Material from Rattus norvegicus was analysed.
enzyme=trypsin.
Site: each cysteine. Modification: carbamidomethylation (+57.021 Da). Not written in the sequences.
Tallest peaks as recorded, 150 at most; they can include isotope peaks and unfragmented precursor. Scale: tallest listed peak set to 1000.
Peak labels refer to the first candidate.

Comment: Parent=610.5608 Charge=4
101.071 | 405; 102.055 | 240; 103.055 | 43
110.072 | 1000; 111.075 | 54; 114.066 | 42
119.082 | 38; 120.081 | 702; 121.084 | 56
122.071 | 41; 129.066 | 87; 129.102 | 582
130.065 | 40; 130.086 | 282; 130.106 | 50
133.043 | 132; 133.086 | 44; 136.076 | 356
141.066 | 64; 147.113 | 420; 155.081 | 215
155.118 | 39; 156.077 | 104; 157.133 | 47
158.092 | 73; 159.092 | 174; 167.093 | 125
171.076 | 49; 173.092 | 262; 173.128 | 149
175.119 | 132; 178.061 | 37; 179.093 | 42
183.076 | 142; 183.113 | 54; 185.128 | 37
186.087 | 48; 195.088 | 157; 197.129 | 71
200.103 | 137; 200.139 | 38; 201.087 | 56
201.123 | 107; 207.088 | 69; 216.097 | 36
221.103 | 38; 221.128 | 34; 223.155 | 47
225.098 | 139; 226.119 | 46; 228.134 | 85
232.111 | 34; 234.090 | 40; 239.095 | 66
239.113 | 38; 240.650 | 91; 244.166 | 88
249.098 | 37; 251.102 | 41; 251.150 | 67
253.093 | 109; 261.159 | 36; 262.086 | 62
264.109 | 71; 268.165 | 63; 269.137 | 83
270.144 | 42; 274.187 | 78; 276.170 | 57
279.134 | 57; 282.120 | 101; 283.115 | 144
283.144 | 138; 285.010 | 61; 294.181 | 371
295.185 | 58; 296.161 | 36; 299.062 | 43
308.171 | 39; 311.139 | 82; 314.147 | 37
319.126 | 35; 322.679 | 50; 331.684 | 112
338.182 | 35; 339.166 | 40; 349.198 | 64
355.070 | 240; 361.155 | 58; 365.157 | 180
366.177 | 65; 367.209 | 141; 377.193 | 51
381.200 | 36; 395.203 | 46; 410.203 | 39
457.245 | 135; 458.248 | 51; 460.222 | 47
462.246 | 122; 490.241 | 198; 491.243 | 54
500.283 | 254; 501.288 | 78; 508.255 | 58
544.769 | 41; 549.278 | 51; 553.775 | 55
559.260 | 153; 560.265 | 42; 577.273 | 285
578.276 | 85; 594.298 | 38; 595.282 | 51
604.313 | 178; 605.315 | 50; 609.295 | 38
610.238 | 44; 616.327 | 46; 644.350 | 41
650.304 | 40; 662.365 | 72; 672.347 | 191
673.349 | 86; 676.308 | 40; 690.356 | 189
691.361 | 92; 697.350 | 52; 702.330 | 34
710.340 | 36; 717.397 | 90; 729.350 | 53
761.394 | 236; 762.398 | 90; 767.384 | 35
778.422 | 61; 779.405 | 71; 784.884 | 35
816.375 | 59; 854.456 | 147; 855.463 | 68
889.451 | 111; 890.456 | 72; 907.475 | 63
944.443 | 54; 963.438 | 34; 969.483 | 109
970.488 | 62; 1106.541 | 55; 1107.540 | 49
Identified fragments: y1 +K (147.11), y2 +F (294.18), y3 +Y (457.25), y4 +F (604.31), y5 +I (717.40), y6 +H (854.46), y7 +N(deam) (969.48), y8 +H (1106.54), y8 2+ (553.78), y11 2+ +NAQ (710.34), y17 3+ (690.36), b2 +EA (201.09), b5 +LGH (508.26), b6 +S (595.28), b8 +IA (779.41), y1-H2O (129.10), y1-NH3 (130.09), y2-H2O (276.17), b2-H2O (183.08), b3-H2O (296.16), b5-H2O (490.24), b6-H2O (577.27), b8-H2O (761.39), b8-H2O 2+ (381.20), b9-H2O (889.45), b15-NH3 2+ (784.88), a1 (102.06), a2 (173.09), AL-CO internal (157.13), NA-CO internal (158.09), GH-CO internal (167.09), SI-CO internal (173.13), SI-H2O internal (183.11), AL internal (185.13), NA internal (186.09), GH internal (195.09), AQ internal (200.10), LN-CO internal (200.14), SI internal (201.12), HS-H2O internal (207.09), HI-CO internal (223.16), HS internal (225.10), LN internal (228.13), HI internal (251.15), HN(deam) internal (253.09), IF internal (261.16), GHS-H2O internal (264.11), GHS internal (282.12), FY-CO internal (283.14), LGH internal (308.17), FY internal (311.14), NAQ internal (314.15), HSI internal (338.18), N(deam)HI internal (366.18), LGHS internal (395.20), immonium Q (101.07), immonium H (110.07), immonium F (120.08), immonium Y (136.08), immonium H isotope (111.08), immonium F isotope (121.08), y1-H2O isotope (130.11), y2 isotope (295.19), y3 isotope (458.25), b5-H2O isotope (491.24), b6-H2O isotope (578.28), y4 isotope (605.32), b8-H2O isotope (762.40), y6 isotope (855.46), b9-H2O isotope (890.46), y7 isotope (970.49), y8 isotope (1107.54)
Rank 1: EALGHSIAQLNAQHN(deam)HIFYFK (tentative, 50%); else EALGHSIAQLNAQHN(deam)HLFYFK (tentative, 50%)
Measured neutral mass: 2438.214 Da